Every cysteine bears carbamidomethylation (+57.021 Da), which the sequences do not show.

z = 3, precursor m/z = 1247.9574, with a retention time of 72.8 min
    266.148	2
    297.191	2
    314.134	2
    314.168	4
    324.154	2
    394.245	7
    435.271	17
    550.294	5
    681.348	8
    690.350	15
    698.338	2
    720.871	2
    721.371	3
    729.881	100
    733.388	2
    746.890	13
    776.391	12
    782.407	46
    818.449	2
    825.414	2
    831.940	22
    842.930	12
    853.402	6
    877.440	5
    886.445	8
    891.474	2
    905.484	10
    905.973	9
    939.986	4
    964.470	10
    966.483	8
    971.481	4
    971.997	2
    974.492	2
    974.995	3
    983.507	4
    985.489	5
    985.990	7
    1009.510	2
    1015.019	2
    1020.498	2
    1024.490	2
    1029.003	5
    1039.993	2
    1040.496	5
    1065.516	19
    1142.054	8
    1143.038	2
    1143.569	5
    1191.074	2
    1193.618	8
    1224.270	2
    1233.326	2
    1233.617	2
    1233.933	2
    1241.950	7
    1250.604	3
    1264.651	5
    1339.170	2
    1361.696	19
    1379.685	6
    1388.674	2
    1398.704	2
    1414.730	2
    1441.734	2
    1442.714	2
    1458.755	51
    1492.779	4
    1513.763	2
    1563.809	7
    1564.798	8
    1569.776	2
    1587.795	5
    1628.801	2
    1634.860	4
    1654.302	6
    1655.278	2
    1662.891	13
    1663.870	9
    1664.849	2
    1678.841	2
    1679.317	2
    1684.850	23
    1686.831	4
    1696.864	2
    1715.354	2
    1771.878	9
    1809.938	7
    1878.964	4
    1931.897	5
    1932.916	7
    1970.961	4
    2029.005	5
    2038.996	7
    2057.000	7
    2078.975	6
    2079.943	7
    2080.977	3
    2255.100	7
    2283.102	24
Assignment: ALEATTEHIRQELAVFCSPEPPAKTSTPEDFIR as its M+1 isotope
Posterior probability: 0.90
Alternative assignments: none
Mods: only the fixed ones
Elemental formula: C164H258N44O54S
Explained intensity: 82%
Protein match: Talin-1 (TLN1, Q9Y490)
Location: 2145-2177
Order not shown by the fragments: A1-E3, T5-H8, R10-E12, P28-E29, F31-R33
Fragment annotation:
266.15,int PPA
297.19,int PAK
314.13,int SPE
314.17,b3
324.15,int PEP
394.25,int PPAK
435.27,y3
550.29,y4
681.35,y12++
690.35,b12++
698.34,b7-H2O
720.87,y13-H2O++
721.37,y13-NH3++
729.88,y13++
746.89,b13++
776.39,y6
782.41,b14++
831.94,b15++
842.93,y15++
853.40,b8
877.44,y7
886.45,y16++
905.48,b16++
964.47,y8
966.48,b9
985.49,b17++
985.99,b17++ isotope
1020.50,b18-NH3++
1029.00,b18++
1039.99,y18++
1040.50,y18++ isotope
1065.52,y9
1142.05,b20++
1193.62,y10
1233.62,b11-NH3
1241.95,parent-NH3+++
1264.65,y11
1361.70,y12
1379.69,b12
1441.73,y13-NH3
1458.76,y13
1492.78,b13
1563.81,b14
1569.78,y14-H2O
1587.80,y14
1662.89,b15
1678.84,y29++
1684.85,y15
1771.88,y16
1809.94,b16
1931.90,y17
1932.92,y17 isotope
2029.01,a18
2039.00,b18-H2O
2057.00,b18
2078.98,y18
2255.10,a20
2283.10,b20

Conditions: The sample originates from Homo sapiens. Conditions of this sample: clinical group: rheumatoid arthritis; material: CD14+ monocytes; method: LC-MS/MS Q Exactive. Peptides were produced with trypsin as the protease. Fragmentation was done with HCD.